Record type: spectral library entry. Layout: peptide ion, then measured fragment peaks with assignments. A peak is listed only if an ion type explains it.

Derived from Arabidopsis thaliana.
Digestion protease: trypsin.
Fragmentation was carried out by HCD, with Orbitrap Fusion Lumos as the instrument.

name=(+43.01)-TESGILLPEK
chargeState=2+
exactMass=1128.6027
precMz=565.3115
373.208,100% = y3
129.102,73% = y1-H2O
856.513,36% = y8
147.112,34% = y1
486.291,27% = y4
256.092,26% = b2-H2O
400.146,23% = b4-H2O
599.377,20% = y5
145.060,18% = b1
130.086,15% = y1-NH3
531.242,15% = b5
769.480,15% = y7
418.158,13% = b4
985.550,9% = y9
556.302,9% = parent-H2O++
//
Confidence: 0.90

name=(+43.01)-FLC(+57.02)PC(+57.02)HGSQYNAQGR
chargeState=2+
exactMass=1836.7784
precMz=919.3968
1374.598,100% = y12
980.457,96% = y9
687.805,56% = y12++
191.082,45% = b1
1117.517,45% = y10
304.167,33% = b2
559.262,32% = y10++
767.821,27% = y13++
923.437,24% = y8
759.312,18% = y13-NH3++
1277.545,18% = y11
258.091,18% = internal C(+57.02)P
163.087,17% = a1
708.346,16% = y6
639.278,13% = y11++
545.281,12% = y5
1534.629,12% = y13
230.096,12% = internal C(+57.02)P-CO
836.404,12% = y7
232.141,11% = y2
431.238,11% = y4
1357.576,10% = y12-NH3
911.390,10% = parent-NH3++ isotope
679.295,9% = y12-NH3++
418.123,8% = internal C(+57.02)PC(+57.02)
360.200,8% = y3
175.119,8% = y1
824.364,8% = y14++
395.151,7% = internal PC(+57.02)H
758.815,7% = y13-H2O++
274.123,7% = internal LC(+57.02)
910.889,6% = parent-NH3++
963.434,6% = y9-NH3
1100.492,5% = y10-NH3
298.098,5% = internal C(+57.02)H
678.798,5% = y12-H2O++
550.755,4% = y10-NH3++
630.769,4% = y11-NH3++
667.265,4% = internal PC(+57.02)HGSQ
195.088,4% = internal HG
550.256,4% = y10-H2O++
528.255,4% = y5-NH3
246.128,3% = internal LC(+57.02)-CO
962.439,3% = y9-H2O
464.195,3% = b3
1260.522,3% = y11-NH3
555.183,3% = internal C(+57.02)PC(+57.02)H
819.380,3% = y7-NH3
158.093,3% = y1-NH3
1356.586,3% = y12-H2O
343.174,3% = y3-NH3
452.173,3% = internal PC(+57.02)HG
539.205,2% = internal PC(+57.02)HGS
276.172,2% = a2
270.103,2% = internal C(+57.02)H-CO
906.418,2% = y8-NH3
630.274,2% = y11-H2O++
1517.607,2% = y13-NH3
//
Confidence: 0.90

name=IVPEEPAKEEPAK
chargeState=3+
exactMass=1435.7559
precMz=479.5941
612.809,100% = y11++
129.102,68% = y1-H2O
185.165,65% = a2
869.472,38% = y8
408.876,36% = y11+++
201.124,32% = y2-NH3
147.113,32% = y1
356.146,29% = internal PEE
213.160,21% = b2
130.086,17% = y1-NH3
490.756,15% = y9-H2O++
315.203,14% = y3
998.514,14% = y9
555.277,11% = y5-H2O
435.239,10% = y8++
604.300,9% = y11-NH3++
499.760,8% = y9++
701.379,8% = y6
298.140,8% = internal EPA
297.193,7% = y3-H2O
1127.554,7% = y10
564.282,6% = y10++
426.234,6% = y4-H2O
573.283,6% = y5
//
Confidence: 0.99